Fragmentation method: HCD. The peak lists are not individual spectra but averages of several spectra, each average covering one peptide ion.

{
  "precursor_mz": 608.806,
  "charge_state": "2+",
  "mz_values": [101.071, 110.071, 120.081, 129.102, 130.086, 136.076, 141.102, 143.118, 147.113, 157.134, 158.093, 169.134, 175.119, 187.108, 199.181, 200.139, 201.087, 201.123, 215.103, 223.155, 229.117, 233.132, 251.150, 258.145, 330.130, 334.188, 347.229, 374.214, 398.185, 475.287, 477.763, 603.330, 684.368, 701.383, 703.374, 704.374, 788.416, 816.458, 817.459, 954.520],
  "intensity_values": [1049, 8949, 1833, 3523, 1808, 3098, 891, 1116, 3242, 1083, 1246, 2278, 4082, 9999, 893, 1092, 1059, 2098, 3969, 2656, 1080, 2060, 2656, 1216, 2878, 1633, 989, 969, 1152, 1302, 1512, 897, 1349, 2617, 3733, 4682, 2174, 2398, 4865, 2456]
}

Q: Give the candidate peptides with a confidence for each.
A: DVDVSPEGASLK
Chance of being right: 0.99
Other possibilities: none in contention

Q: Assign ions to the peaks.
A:
m/z 129.102: y1-H2O
m/z 130.086: y1-NH3
m/z 147.113: y1
m/z 187.108: a2
m/z 215.103: b2
m/z 330.130: b3
m/z 347.229: y3
m/z 475.287: y5
m/z 701.383: y7
m/z 788.416: y8

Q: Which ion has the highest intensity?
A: The annotation at m/z 187.108 is a2, which stands for the first 2 residues (DV), charge 1+, minus CO.